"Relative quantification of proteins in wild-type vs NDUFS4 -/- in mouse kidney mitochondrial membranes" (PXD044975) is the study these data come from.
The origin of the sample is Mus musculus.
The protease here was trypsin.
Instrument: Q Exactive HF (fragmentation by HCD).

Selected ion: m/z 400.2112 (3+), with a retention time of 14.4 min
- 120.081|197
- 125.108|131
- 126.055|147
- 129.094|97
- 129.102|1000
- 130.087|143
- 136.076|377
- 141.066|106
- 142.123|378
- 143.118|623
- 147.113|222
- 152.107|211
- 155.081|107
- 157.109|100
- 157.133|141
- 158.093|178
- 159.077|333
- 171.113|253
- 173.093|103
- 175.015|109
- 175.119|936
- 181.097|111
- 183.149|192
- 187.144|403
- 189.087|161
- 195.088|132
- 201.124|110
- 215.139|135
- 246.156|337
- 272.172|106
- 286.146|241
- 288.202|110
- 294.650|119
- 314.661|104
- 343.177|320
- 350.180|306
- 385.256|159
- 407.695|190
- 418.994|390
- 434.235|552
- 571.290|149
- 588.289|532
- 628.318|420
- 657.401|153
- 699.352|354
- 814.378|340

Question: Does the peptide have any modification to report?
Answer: No, there is none to report.

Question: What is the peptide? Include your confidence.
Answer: LTGLDAGHSATR [firm]

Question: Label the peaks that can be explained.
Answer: 175.119 is y1; 434.235 is y4; 628.318 is b7; 187.144 is a2; 699.352 is y7; 814.378 is y8; 350.180 is y7^2+; 286.146 is y5^2+; 407.695 is y8^2+; 158.093 is y1-NH3; 571.290 is y5; 215.139 is b2; 314.661 is y6^2+; 157.109 is y1-H2O